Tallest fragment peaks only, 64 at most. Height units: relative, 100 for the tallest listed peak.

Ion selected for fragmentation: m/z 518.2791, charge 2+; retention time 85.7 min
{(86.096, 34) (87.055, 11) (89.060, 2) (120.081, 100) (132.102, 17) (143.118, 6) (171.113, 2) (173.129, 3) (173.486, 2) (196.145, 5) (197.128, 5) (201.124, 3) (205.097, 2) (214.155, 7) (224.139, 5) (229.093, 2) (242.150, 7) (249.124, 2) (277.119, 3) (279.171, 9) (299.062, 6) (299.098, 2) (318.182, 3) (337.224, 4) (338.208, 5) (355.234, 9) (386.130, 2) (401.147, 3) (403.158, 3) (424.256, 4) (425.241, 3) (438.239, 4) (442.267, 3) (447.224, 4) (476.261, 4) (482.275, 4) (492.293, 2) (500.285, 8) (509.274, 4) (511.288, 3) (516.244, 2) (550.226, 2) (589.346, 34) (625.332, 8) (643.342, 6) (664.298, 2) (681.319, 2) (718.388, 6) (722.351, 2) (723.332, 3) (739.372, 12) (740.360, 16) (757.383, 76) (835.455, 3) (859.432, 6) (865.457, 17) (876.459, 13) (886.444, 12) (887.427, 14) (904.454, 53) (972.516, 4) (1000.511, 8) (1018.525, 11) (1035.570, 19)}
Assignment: QLLSSNNFL
ID confidence: 99%
Modified residues: none
Calculated mass: 1034.5397 Da
Precursor mass error: +3.8 ppm
Share of listed intensity explained: 70%
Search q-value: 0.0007
Precursor neutral mass: 1034.544 Da
Stretches of unproven order: Q1-L2, S5-N6
Fragment matches: Imm-L/I = 86.096; Imm-N = 87.055; Imm-F = 120.081; y1 = 132.102; internal-LS-CO = 173.129; internal-LS = 201.124; a2 = 214.155; b2-H2O = 224.139; internal-NN = 229.093; b2 = 242.150; y2 = 279.171; b3-H2O = 337.224; b3-NH3 = 338.208; b3 = 355.234; internal-SSNN = 403.158; b4-H2O = 424.256; b4-NH3 = 425.241; b4 = 442.267; prec-H2O 2+ = 509.274; b5-H2O = 511.288; b6-H2O = 625.332; b6 = 643.342; y6-NH3 = 664.298; y6 = 681.319; b7-H2O = 739.372; b7-NH3 = 740.360; b7 = 757.383; a8 = 876.459; b8-H2O = 886.444; b8-NH3 = 887.427; b8 = 904.454

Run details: Sample origin: Homo sapiens. The sample: run type: fraction series; strain: SK-N-MC expressing HLA-A*02:01; material: cells; health: Ewing sarcoma; treatment: untreated; extract: HLA class I peptides (bb7.2 immunoprecipitation); fraction: 6. A protease was not used on the sample before the peptides were measured. The spectra were recorded on Orbitrap Fusion.